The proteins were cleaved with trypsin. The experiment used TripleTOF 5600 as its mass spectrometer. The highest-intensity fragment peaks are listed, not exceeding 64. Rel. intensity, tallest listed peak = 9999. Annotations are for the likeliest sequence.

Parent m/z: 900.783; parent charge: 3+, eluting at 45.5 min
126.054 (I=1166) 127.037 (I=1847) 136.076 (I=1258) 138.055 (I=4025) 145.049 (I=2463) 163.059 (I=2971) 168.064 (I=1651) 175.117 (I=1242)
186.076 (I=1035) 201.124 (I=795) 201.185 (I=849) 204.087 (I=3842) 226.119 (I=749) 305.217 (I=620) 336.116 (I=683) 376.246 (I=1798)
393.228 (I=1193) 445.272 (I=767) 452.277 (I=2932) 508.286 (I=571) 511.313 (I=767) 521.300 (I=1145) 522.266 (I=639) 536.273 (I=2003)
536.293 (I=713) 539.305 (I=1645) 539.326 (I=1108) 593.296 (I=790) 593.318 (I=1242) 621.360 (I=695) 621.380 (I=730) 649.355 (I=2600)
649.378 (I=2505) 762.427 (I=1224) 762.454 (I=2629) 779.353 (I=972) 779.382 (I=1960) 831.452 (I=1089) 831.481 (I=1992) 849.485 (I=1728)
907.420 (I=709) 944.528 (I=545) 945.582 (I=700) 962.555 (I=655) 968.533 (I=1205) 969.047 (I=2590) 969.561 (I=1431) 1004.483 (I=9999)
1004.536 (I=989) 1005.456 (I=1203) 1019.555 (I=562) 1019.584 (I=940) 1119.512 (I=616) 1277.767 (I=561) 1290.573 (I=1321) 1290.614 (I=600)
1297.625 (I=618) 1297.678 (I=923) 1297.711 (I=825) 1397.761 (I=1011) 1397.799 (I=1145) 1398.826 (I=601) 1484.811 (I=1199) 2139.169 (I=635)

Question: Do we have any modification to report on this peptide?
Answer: Yes, modified as follows: an iTRAQ 8-plex tag on the N-terminus and carbamidomethylation on C2.

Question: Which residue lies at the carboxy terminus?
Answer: It is arginine (R).

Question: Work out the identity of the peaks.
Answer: 175.117 y1, 393.228 y3, 522.266 y4, 593.296 y5, 779.382 y7, 907.420 y8, 1004.483 y9, 1119.512 y10, 1290.573 y12, 376.246 b1, 536.273 b2, 649.355 b3, 762.454 b4, 849.485 b5, 962.555 b6, 1019.584 b7, 1297.678 b9, 831.481 b5-18, 508.286 a2, 621.360 a3, 336.116 int GYD, 136.076 Imm-Y

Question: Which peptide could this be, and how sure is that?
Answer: [+304.2054]-AC[+57.0215]LISLGYDIGNDPQGEAEFAR [secure]

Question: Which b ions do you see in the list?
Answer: b1, b2, b3, b4, b5, b6, b7 and b9.

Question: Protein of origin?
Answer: Actinin alpha 1 (ACTN1, A0ABI8AET1), residues 773 to 794.

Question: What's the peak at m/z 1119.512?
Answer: It is y10 at m/z 1119.512: the last 10 residues (DPQGEAEFAR), charge 1+.

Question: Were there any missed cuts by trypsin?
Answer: Missed cleavages: none.